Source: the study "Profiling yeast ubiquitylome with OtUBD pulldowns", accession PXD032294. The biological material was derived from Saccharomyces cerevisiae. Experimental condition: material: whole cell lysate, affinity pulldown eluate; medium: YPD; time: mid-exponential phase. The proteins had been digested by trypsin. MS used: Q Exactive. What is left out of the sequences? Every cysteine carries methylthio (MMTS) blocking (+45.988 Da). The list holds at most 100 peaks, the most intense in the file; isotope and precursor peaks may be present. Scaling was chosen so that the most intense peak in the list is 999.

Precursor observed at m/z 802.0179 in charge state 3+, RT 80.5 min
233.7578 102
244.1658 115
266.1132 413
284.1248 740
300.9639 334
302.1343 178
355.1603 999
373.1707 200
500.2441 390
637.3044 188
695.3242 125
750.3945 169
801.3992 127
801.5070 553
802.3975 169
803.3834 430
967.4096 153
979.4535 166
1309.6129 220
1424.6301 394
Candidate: [+42.0106]-ASTAVM[+15.9949]M[+15.9949]DVDSSGVNDLHHSEK
How sure: strong
Modified residues: acetylation on the N-terminus, oxidation on M6 and oxidation on M7 | Formula: C96H154N28O40S2 | Calculated mass: 2403.0319 Da | Error: +0.0 ppm | Explained intensity: 59% | Backbone bonds with an ion: 8 of 21 | Source protein: 26S proteasome regulatory subunit RPN3 (RPN3, P40016) | Species: Saccharomyces cerevisiae | Precursor neutral mass: 2403.032 Da | Residues the ladder does not order: A1-T3, V5-V9, S11-V14, N15-D16, H19-K22
Interpreted peaks: 284.1248 = b3-18, 302.1343 = b3, 355.1603 = b4-18, 373.1707 = b4, 500.2441 = y4, 637.3044 = y5, 750.3945 = y6, 979.4535 = y8, 1309.6129 = y12, 1424.6301 = y13